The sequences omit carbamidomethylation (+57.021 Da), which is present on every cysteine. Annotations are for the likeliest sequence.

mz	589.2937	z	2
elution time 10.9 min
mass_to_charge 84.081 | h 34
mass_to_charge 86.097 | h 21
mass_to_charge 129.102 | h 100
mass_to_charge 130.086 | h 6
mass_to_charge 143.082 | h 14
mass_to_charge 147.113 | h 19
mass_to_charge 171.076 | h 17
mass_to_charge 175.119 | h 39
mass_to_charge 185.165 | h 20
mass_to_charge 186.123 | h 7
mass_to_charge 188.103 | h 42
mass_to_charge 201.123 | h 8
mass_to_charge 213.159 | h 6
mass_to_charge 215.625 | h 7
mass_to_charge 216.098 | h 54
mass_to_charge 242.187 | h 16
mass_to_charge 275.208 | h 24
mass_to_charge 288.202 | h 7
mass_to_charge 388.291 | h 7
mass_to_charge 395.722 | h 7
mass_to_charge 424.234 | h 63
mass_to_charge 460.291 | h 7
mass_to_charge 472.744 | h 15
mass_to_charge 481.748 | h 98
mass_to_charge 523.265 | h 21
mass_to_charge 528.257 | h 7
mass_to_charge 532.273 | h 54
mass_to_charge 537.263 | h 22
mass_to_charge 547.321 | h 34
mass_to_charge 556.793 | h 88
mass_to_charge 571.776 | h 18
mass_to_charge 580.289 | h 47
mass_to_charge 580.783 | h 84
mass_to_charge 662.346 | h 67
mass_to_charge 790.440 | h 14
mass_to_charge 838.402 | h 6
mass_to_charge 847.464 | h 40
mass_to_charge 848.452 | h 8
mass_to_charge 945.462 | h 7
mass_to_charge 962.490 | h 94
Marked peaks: 175.119 -> y1, 288.202 -> y2, 460.291 -> y4, 547.321 -> y5, 662.346 -> y6, 790.440 -> y7, 395.722 -> y7++, 847.464 -> y8, 424.234 -> y8++, 962.490 -> y9, 481.748 -> y9++, 532.273 -> y10++, 216.098 -> b2, 945.462 -> y9-NH3, 472.744 -> y9-H2O++, 523.265 -> y10-H2O++, 188.103 -> a2, 580.289 -> precursor-H2O++, 580.783 -> precursor-NH3++, 186.123 -> internal-GK, 84.081 -> immonium K-NH3, 86.097 -> immonium L/I
Possible sequences:
1. NTN(+0.98)GKDSATLR [very strong]
Mods: deamidation on N3
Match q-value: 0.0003
Observed mass: 1176.573 Da
Stretches of unproven order: A8-T9

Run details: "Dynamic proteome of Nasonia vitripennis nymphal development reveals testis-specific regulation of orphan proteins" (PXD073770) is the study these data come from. Sample organism: Nasonia vitripennis. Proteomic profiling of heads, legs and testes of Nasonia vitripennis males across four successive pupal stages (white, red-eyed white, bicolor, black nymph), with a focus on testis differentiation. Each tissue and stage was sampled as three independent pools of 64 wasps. Digestion was done with trypsin. Spectra from Q Exactive HF.